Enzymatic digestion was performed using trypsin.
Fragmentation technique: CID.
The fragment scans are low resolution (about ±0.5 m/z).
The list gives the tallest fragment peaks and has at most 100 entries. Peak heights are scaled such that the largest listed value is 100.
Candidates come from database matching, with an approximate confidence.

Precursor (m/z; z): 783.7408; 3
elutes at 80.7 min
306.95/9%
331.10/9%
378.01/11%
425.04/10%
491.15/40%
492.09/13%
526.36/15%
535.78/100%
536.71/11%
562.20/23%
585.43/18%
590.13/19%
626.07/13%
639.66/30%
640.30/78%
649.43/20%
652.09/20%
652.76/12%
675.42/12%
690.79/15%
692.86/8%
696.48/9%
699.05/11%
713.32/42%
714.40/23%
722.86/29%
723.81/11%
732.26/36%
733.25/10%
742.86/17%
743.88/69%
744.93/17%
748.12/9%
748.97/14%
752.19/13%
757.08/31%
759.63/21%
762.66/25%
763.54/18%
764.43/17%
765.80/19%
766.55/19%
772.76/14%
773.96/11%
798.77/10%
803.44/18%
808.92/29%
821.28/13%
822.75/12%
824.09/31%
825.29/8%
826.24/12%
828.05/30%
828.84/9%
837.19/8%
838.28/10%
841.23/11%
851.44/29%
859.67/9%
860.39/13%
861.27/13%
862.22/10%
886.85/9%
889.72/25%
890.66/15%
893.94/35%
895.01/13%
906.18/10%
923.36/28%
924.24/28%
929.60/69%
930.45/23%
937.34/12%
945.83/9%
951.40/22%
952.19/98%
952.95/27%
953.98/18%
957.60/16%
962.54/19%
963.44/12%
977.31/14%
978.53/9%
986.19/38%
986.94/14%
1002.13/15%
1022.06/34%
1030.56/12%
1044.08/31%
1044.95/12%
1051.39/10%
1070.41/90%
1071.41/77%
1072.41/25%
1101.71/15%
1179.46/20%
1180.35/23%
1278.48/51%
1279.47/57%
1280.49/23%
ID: NFYGGN(deam)GIVGAQVPLGAGIALAC(cam)K via the M+1 peak (confidence 90%)
Modified residues: deamidation on N6 and carbamidomethylation on C23
Formula: C105H166N28O31S
Matched intensity: 40%
Order not shown by the fragments: N1-F2, G4-V9, G10-A11, P14-L15, G18-I19
Fragment annotation: 306.95 -> y2, 378.01 -> y3, 491.15 -> y4, 562.20 -> y5, 732.26 -> y7, 803.44 -> y8, 860.39 -> y9, 1070.41 -> y11, 535.78 -> y11²⁺, 585.43 -> y12²⁺, 649.43 -> y13²⁺, 713.32 -> y15²⁺, 962.54 -> y21²⁺, 1044.08 -> y22²⁺, 425.04 -> b3, 923.36 -> b9, 1051.39 -> b11, 1179.46 -> b12, 590.13 -> b12²⁺, 1278.48 -> b13, 639.66 -> b13²⁺, 808.92 -> b17²⁺, 893.94 -> b19²⁺, 929.60 -> b20²⁺, 986.19 -> b21²⁺, 1101.71 -> b23²⁺, 492.09 -> y4 iso1, 733.25 -> y7 iso1, 1071.41 -> y11 iso1